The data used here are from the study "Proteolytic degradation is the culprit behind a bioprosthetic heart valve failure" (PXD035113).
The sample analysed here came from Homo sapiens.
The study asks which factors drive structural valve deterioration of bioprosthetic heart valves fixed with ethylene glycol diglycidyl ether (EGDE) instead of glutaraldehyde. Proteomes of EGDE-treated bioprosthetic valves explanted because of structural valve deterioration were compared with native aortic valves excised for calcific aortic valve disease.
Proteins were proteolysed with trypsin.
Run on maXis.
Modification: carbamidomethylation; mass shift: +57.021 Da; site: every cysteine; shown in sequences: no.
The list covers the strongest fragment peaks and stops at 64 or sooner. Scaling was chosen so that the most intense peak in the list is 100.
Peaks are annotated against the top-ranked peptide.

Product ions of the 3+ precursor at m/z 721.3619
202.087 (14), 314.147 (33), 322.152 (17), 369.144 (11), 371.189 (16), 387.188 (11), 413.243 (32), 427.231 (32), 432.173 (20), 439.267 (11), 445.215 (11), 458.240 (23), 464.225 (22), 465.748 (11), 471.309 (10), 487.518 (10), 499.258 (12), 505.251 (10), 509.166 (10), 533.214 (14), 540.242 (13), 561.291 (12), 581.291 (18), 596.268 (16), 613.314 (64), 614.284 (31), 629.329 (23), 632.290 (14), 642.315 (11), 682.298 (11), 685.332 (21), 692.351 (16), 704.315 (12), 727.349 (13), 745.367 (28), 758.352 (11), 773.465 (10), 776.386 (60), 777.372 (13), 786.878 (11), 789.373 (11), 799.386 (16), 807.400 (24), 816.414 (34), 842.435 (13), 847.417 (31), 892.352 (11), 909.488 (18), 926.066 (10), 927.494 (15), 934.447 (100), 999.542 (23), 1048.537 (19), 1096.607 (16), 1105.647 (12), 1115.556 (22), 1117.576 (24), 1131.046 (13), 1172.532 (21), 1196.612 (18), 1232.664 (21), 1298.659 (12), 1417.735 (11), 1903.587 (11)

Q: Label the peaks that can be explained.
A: 314.147 (y(3)); 427.231 (y(4)); 613.314 (y(5)); 776.386 (y(6)); 847.417 (y(7)); 934.447 (y(8)); 1417.735 (y(13)); 692.351 (y(19)^3+); 432.173 (b(4)); 533.214 (b(5)); 632.290 (b(6)); 745.367 (b(7)); 816.414 (b(8)); 1115.556 (b(11)); 758.352 (y(6)-H2O); 614.284 (b(6)-H2O); 727.349 (b(7)-H2O); 799.386 (b(8)-NH3); 1298.659 (b(13)-NH3); 387.188 (internal DALS); 413.243 (internal IALD); 458.240 (internal WIAS)

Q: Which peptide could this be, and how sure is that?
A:
1. STQDTVIALDALSAYWIASH - confident, 99%